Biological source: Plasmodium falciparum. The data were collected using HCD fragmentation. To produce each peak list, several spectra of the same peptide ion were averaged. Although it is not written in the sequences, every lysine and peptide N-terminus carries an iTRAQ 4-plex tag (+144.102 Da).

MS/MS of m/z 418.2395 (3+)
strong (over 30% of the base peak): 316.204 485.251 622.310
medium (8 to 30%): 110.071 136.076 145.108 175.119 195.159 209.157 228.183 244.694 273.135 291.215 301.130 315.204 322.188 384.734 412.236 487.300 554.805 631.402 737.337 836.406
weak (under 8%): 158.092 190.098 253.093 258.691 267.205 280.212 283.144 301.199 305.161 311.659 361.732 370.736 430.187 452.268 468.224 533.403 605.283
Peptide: KVDHYFR (secure)
Modifications: only the fixed ones | Backbone bonds with an ion: 6 of 6 | Order not shown by the fragments: none
Assignments:
  175.119 y1
  322.188 y2
  485.251 y3
  622.310 y4
  311.659 y4++
  737.337 y5
  836.406 y6
  209.157 b1++
  258.691 b2++
  631.402 b3
  316.204 b3++
  384.734 b4++
  158.092 y1-NH3
  305.161 y2-NH3
  468.224 y3-NH3
  605.283 y4-NH3
  412.236 precursor-H2O+++
  253.093 internal DH
  273.135 internal HY-CO
  301.130 internal HY
  110.071 immonium H
  136.076 immonium Y
  145.108 tag ion